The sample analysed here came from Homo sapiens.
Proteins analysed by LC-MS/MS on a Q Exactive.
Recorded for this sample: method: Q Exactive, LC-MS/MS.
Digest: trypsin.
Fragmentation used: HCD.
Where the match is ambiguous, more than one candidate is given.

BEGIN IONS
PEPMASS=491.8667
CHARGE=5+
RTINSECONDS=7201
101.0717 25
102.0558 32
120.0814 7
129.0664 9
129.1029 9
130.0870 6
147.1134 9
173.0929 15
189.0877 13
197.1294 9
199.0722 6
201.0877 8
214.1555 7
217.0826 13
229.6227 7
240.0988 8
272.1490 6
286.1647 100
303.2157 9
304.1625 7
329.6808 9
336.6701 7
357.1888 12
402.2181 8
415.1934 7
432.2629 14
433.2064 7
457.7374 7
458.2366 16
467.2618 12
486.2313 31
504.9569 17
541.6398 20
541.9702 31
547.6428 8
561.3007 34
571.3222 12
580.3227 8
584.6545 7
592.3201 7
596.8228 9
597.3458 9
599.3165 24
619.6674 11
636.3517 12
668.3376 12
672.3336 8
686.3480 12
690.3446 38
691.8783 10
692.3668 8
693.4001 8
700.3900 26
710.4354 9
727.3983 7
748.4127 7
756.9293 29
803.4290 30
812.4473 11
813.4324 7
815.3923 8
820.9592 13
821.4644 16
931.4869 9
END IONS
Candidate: AERELSEQIQRALQLEEERK [confident]
PTMs: none | Chemical formula: C102H175N33O37 | Monoisotopic mass: 2454.2827 Da | Protein's organism: Homo sapiens | Observed mass: 2454.297 Da
Marked peaks: 690.34: y_5, 561.30: y_4, 102.06: Imm-E, 486.23: b_4, 803.43: y_6, 756.93: y_12(2+), 700.39: y_11(2+), 101.07: Imm-Q, 599.32: b_5, 504.96: y_12(3+), 458.24: a_4, 821.46: y_13(2+) isotope, 173.09: a_2, 432.26: y_3, 217.08: int SE, 820.96: y_13(2+), 189.09: int SE-CO, 686.35: b_6, 357.19: b_3, 668.34: b_6-H2O, 467.26: y_11(3+), 571.32: a_5, 812.45: y_13-NH3(2+), 619.67: y_15(3+), 691.88: y_11-NH3(2+), 147.11: y_1, 303.22: y_2, 931.49: y_7, 129.10: y_1-H2O, 201.09: b_2, 672.33: y_5-H2O, 547.64: y_13(3+), 402.22: y_6(2+), 815.39: b_7, 336.67: y_5-H2O(2+), 457.74: y_7-NH3(2+), 748.41: y_12-NH3(2+), 415.19: int ERE, 130.09: y_1-NH3, 272.15: y_4-H2O(2+), 199.07: int SE-H2O